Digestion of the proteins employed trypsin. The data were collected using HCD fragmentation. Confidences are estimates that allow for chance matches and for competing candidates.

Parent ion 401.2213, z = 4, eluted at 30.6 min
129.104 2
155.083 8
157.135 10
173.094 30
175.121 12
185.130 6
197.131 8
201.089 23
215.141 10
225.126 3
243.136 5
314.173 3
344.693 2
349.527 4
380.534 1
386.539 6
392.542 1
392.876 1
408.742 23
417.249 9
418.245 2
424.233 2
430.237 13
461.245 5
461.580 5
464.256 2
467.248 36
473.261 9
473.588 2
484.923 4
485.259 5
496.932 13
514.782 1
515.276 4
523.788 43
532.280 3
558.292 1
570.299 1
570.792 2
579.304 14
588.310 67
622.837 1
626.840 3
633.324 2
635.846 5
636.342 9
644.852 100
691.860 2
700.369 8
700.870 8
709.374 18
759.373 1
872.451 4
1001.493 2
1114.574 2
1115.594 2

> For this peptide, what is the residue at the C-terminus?
That is arginine (R).

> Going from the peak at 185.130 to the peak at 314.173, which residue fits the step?
They sit 129.043 apart, and that matches glutamate (E) (residue mass 129.043).

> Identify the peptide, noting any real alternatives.
IAELETEKRDLER
Confidence: 99%

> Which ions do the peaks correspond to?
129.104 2 n/a
155.083 8 n/a
157.135 10 a2
173.094 30 internal AE-CO
175.121 12 y1
185.130 6 b2
197.131 8 n/a
201.089 23 internal AE
215.141 10 internal EL-CO
225.126 3 internal EL-H2O
243.136 5 internal EL
314.173 3 b3
344.693 2 y5^2
349.527 4 y8^3
380.534 1 n/a
386.539 6 n/a
392.542 1 y9^3
392.876 1 y9^3 M+1
408.742 23 y6^2
417.249 9 y3
418.245 2 n/a
424.233 2 n/a
430.237 13 y10^3
461.245 5 n/a
461.580 5 n/a
464.256 2 y7-H2O^2
467.248 36 n/a
473.261 9 y7^2
473.588 2 n/a
484.923 4 n/a
485.259 5 n/a
496.932 13 y12^3
514.782 1 y8-H2O^2
515.276 4 y8-NH3^2
523.788 43 y8^2
532.280 3 y4
558.292 1 n/a
570.299 1 n/a
570.792 2 n/a
579.304 14 y9-H2O^2
588.310 67 y9^2
622.837 1 n/a
626.840 3 n/a
633.324 2 n/a
635.846 5 y10-H2O^2
636.342 9 y10-NH3^2
644.852 100 y10^2
691.860 2 n/a
700.369 8 y11-H2O^2
700.870 8 y11-H2O^2 M+1
709.374 18 y11^2
759.373 1 n/a
872.451 4 n/a
1001.493 2 n/a
1114.574 2 n/a
1115.594 2 n/a

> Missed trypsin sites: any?
Yes; the enzyme missed 2, after K8 and R9.

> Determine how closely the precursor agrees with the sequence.
Expected m/z 401.2178; deviation +8.8 ppm.

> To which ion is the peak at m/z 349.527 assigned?
The peak at m/z 349.527 is y8^3: the last 8 residues (TEKRDLER), charge 3+.

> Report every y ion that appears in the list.
y1, y3, y4, y5, y6, y7, y8, y9, y10, y11 and y12.